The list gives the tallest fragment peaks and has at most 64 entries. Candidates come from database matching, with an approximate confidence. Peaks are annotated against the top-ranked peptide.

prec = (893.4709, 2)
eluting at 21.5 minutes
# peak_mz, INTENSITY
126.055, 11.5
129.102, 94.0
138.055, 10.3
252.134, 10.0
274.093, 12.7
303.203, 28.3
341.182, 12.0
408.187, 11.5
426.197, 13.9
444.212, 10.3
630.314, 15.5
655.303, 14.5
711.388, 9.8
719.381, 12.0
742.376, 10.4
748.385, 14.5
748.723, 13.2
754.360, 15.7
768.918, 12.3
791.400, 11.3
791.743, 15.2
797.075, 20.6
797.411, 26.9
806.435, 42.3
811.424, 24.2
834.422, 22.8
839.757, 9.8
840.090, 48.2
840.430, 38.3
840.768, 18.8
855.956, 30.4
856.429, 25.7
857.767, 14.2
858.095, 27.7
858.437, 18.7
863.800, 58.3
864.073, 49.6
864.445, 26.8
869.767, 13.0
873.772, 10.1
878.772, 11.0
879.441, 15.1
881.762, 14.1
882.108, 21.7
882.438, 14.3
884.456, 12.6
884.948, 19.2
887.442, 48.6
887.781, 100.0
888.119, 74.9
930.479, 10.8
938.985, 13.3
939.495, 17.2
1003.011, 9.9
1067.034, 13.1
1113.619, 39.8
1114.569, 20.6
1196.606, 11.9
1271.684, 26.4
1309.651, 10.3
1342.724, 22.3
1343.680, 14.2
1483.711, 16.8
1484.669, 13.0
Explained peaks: y3+ at 303.203 | y11+ at 1113.619 | y13+ at 1271.684 | y14+ at 1342.724 | b5+ at 444.212 | b16+ at 1483.711 | b16++ at 742.376 | b17++ at 806.435 | b18++ at 855.956 | b5-H2O+ at 426.197 | b8-H2O+ at 655.303 | b17-H2O++ at 797.411 | prec-H2O++ at 884.456 | prec-NH3++ at 884.948 | internal-PTAA at 341.182
Suggested sequence: SSPTAAGTPNKETAGLKVG
P(correct): 0.90
Calculated monoisotopic mass: 1784.9268 Da; Error: +0.2 ppm; Backbone bonds with an ion: 6 of 18; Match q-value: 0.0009; Species: Homo sapiens; Precursor neutral mass: 1784.927 Da; Order not fixed by the main ion series: S1-A5, G7-T8, P9-L16

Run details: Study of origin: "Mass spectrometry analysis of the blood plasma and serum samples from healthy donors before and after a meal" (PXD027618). Organism of origin: Homo sapiens. Recorded for this sample: material: blood serum; clinical group: healthy; extract: endogenous peptides (below 10 kDa ultrafiltrate, C18 desalted). The peptides under study were measured in the absence of a protease digestion step. Measured on Q Exactive HF.